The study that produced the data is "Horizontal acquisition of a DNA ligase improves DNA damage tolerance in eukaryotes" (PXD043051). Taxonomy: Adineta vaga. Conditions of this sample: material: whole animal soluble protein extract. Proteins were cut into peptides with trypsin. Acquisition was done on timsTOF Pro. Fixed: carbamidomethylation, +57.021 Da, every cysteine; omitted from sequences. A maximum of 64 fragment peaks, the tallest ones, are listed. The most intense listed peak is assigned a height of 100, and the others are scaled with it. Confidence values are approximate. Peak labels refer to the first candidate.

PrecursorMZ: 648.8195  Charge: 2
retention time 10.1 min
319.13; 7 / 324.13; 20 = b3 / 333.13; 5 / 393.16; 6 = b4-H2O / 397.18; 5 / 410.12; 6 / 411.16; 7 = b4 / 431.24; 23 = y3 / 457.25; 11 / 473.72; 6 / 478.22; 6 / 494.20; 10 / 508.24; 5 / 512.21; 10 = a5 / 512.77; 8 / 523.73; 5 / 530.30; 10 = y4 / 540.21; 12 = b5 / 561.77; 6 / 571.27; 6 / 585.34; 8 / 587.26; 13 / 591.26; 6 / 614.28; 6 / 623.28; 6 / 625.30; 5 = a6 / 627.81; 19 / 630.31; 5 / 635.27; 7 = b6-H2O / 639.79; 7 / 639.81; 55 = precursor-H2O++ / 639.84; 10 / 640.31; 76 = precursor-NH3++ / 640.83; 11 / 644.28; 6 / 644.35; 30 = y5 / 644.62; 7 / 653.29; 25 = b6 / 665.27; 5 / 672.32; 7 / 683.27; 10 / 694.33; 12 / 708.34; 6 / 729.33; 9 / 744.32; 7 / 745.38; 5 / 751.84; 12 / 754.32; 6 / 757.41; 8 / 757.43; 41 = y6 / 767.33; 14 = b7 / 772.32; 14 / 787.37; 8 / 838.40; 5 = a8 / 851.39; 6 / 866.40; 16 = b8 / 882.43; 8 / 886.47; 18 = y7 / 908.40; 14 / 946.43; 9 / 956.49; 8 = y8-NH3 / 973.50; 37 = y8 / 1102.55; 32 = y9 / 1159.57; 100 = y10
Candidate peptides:
1) HGESELNVQQR (prob. 0.99)
Calculated monoisotopic mass: 1295.6218 Da
Bonds covered: 8 of 10
Observed mass: 1295.624 Da